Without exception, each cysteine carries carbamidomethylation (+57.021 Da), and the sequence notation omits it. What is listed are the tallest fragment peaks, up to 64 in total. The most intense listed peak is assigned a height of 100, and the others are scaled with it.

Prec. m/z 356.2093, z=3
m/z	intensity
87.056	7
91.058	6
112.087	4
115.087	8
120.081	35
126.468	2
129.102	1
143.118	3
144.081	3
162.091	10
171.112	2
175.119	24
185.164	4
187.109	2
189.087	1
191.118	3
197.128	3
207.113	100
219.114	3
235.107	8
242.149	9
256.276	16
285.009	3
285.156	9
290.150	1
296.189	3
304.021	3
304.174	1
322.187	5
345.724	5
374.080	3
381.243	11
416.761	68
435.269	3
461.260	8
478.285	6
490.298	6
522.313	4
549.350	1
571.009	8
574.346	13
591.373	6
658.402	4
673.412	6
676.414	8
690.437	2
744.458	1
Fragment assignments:
175.119,y1
478.285,y3
591.373,y4
296.189,y4++
690.437,y5
345.724,y5++
381.243,y6++
416.761,y7++
490.298,y8++
235.107,b2
461.260,y3-NH3
574.346,y4-NH3
673.412,y5-NH3
744.458,y6-NH3
207.113,a2
143.118,internal AV-CO
171.112,internal AV
191.118,internal FA-CO
219.114,internal FA
242.149,internal AAV
290.150,internal FAA
112.087,imm. R-NH3
120.081,imm. F
First choice: SFAAVIFRR
Match confidence: 99%
Modified residues: none
Elemental formula: C50H79N15O11
Bonds covered: 7 of 8
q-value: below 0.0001
From protein: Importin N-terminal domain-containing protein (SMACR_03526, A0A8S9A677)
Position in protein: 64-72
Stretches of unproven order: F7-R8

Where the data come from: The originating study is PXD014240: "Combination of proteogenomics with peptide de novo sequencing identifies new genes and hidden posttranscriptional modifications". The sample originates from Sordaria macrospora. Recorded for this sample: strain: R19027 (wild type); genotype: wild type; genome: PRJNA391581; material: mycelium; time: 7 days; medium: BMM liquid medium; method: trypsin digestion, pH 8. The protease used was trypsin.